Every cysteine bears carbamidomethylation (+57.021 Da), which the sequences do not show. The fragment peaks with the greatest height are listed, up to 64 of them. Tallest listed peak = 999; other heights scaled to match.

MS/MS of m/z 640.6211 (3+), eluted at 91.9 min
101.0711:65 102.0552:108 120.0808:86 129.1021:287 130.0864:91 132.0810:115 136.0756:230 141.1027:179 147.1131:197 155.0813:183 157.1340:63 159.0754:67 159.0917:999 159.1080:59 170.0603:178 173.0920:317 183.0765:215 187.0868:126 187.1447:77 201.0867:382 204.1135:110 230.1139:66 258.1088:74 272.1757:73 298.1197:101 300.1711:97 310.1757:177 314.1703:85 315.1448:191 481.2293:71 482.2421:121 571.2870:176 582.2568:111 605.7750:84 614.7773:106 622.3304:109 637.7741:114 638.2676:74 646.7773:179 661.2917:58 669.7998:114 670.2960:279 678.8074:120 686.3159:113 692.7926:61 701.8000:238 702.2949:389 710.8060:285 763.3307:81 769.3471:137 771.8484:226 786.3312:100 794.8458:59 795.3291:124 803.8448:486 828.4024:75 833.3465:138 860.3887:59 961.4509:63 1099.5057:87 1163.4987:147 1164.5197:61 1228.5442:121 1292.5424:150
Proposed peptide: EAIWQESDKM(+15.99)DFNYK (confidence 99%)
Modified residues: oxidation on M10; Formula: C85H122N20O29S; Monoisotopic mass: 1918.8407 Da; Intensity explained: 77%; Cleavages seen: 11 of 14; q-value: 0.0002; From protein: Mitochondrial inner membrane i-AAA protease supercomplex subunit MGR3 (MGR3, Q04472); Order taken from the database: E1-A2, S7-D8, F12-N13
Interpreted peaks:
ion	m/z
Q immonium	101.0711
a1	102.0552
F immonium	120.0808
y1-H2O	129.1021
y1-NH3	130.0864
Y immonium	136.0756
y1	147.1131
W immonium	159.0917
a2	173.0920
b2-H2O	183.0765
b2	201.0867
int. QE-CO	230.1139
int. QE	258.1088
int. IW-CO	272.1757
int. IW	300.1711
y2	310.1757
b3	314.1703
int. WQ	315.1448
y7++	481.2293
b4-H2O	482.2421
y4	571.2870
y9++	582.2568
y10-CH4SO++	614.7773
y10-H2O++	637.7741
y10-NH3++	638.2676
y10++	646.7773
y11-CH4SO++	678.8074
y5	686.3159
y11-H2O++	701.8000
y11-NH3++	702.2949
y11++	710.8060
y6-CH4SO	769.3471
y12-CH4SO++	771.8484
y12-H2O++	794.8458
y12-NH3++	795.3291
y12++	803.8448
y6	833.3465
y13++	860.3887
y7	961.4509
y9-CH4SO	1099.5057
y9	1163.4987
y10-CH4SO	1228.5442
y10	1292.5424

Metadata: Organism of origin: Saccharomyces cerevisiae. The digest was prepared with trypsin. Spectra were acquired on Orbitrap Exploris 480.